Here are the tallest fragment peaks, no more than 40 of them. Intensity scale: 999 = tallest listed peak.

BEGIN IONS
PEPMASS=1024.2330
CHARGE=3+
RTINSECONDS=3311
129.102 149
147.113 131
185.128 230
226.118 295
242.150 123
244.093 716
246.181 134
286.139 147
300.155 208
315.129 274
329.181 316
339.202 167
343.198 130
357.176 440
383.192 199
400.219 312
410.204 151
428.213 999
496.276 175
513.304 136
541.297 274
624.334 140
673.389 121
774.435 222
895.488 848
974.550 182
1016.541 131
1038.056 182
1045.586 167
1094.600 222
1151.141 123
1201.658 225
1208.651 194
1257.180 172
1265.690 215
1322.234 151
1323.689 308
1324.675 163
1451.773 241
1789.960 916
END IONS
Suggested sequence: AGDLAIQTLIDAVPQIKDYATVTGEQIVK [0.99]
PTMs: none; Monoisotopic mass: 3069.6598 Da; Precursor error: +5.7 ppm; Share of listed intensity explained: 94%; Cleavages seen: 18 of 28; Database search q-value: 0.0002; Order not shown by the fragments: A1-D3, D11-V13, P14-I16, T21-V22, G24-I27
Peak identities:
147.113: y(1)
246.181: y(2)
673.389: y(6)
774.435: y(7)
974.550: y(9)
1045.586: y(10)
1208.651: y(11)
1323.689: y(12)
1451.773: y(13)
1789.960: y(16)
895.488: y(16)^2
1038.056: y(19)^2
1094.600: y(20)^2
1151.141: y(21)^2
1201.658: y(22)^2
1265.690: y(23)^2
1322.234: y(24)^2
244.093: b(3)
357.176: b(4)
428.213: b(5)
541.297: b(6)
129.102: y(1)-H2O
1257.180: y(23)-NH3^2
410.204: b(5)-H2O
329.181: a(4)
400.219: a(5)
513.304: a(6)
185.128: int(LA)
226.118: int(PQ)
242.150: int(IQ)
286.139: int(GDL)
300.155: int(DLA)
315.129: int(GEQ)
339.202: int(PQI)
343.198: int(IQT)
383.192: int(DAVP)

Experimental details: The sample: organism: human gut metagenome; material: feces (ex vivo cultured gut microbiota). Proteolysis: trypsin. MS instrument: Orbitrap Exploris 480 | fragmentation: HCD.